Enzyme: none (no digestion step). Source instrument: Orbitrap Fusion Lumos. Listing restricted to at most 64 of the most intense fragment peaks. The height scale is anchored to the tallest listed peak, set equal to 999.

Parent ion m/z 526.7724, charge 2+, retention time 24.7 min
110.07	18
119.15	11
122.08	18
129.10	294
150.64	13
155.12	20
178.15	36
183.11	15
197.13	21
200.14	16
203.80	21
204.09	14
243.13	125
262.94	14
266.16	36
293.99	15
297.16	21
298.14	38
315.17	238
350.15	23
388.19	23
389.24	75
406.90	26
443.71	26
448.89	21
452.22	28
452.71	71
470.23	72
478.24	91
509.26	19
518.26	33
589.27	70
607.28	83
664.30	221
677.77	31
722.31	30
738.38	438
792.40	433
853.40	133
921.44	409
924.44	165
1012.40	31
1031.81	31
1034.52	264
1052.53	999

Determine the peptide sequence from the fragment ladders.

The 2+ precursor ion, m/z 526.7724, has neutral mass 1051.530 Da.

In the y series, reading runs from the C-terminus and begins at water plus a proton (19.018):
y 389.24: +370.22 = a gap that this step does not resolve
y 738.38: +349.14 = a gap, perhaps W + Y
y 853.40: +115.02 = D
y 924.44: +71.04 = A
Last y ion to MH+: 128.10 = K

The b-ion series, read from the N-terminus, with a start of 1.007 (one proton):
b2 200.14: +199.13 = a gap, perhaps A + K
b3 315.17: +115.03 = D
b 664.30: +349.13 = a gap, perhaps W + Y
b 792.40: +128.10 = K
b 921.44: +129.04 = E
The last b ion falls 113.09 short of MH+ minus water, which corresponds to L/I

Sequence with mass gaps: KAD[349.13 Da]KEL. Any L could be I.

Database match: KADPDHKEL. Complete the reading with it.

The gap of 349.13 is PDH, calculated 349.139.
The peptide's calculated mass is 1051.530 Da.

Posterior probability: 99%
Assignments:
y3 389.24
y6 738.38
y7 853.40
y8 924.44
b2 200.14
b3 315.17
b6 664.30
b7 792.40
b8 921.44
y2-H2O 243.13
b2-NH3 183.11
b3-H2O 297.16
b3-NH3 298.14
b7-NH3²⁺ 388.19
b8-H2O²⁺ 452.22
b8-NH3²⁺ 452.71
prec-NH3²⁺ 518.26
prec 1052.53
internal-HK 266.16
internal-PDH 350.15
internal-PDHK 478.24
internal-PDHKE 607.28
H immonium 110.07